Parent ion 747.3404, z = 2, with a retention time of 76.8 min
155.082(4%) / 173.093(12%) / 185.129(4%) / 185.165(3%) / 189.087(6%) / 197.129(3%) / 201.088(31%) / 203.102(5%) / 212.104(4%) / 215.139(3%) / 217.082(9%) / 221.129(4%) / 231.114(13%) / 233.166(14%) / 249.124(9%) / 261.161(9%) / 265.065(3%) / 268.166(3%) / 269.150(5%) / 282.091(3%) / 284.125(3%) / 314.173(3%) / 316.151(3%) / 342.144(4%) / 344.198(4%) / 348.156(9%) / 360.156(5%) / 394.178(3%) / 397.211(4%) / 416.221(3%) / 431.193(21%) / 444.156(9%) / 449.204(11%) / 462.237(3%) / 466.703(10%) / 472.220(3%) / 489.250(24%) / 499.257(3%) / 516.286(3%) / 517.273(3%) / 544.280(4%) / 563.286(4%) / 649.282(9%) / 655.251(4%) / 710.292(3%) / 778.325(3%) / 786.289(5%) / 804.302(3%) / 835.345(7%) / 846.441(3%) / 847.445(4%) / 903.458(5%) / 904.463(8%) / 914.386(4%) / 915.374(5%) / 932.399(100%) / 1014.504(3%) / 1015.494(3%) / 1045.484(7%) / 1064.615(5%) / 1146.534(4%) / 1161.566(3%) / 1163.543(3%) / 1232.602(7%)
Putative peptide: AEFTLPGEC[Carbamidomethyl]PNMK (prob. 0.99)
Molecular formula: C64H100N16O21S2 | Monoisotopic mass: 1492.6690 Da | Intensity explained: 68% | Species: Bombyx mori | Residues the ladder does not order: A1-E2, P10-K13
Fragment annotation: 489.250: y(4), 649.282: y(5), 778.325: y(6), 835.345: y(7), 932.399: y(8), 466.703: y(8)++, 1045.484: y(9), 1146.534: y(10), 201.088: b(2), 348.156: b(3), 449.204: b(4), 472.220: y(4)-NH3, 914.386: y(8)-H2O, 915.374: y(8)-NH3, 431.193: b(4)-H2O, 544.280: b(5)-H2O, 173.093: a(2), 155.082: int PG, 197.129: int TL-H2O, 212.104: int PN, 215.139: int TL, 221.129: int FT-CO, 231.114: int FT-H2O, 249.124: int FT, 268.166: int LPG, 284.125: int PGE, 397.211: int LPGE, 444.156: int PGEC[Carbamidomethyl], 655.251: int PGEC[Carbamidomethyl]PN

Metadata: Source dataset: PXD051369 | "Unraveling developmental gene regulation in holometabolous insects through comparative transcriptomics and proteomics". Species sampled: Bombyx mori. Experimental condition: material: whole animal; time: pupa, day 3 post-pupation; stage: pupa. The sample was digested using trypsin. Instrument: Orbitrap Exploris 480, HCD.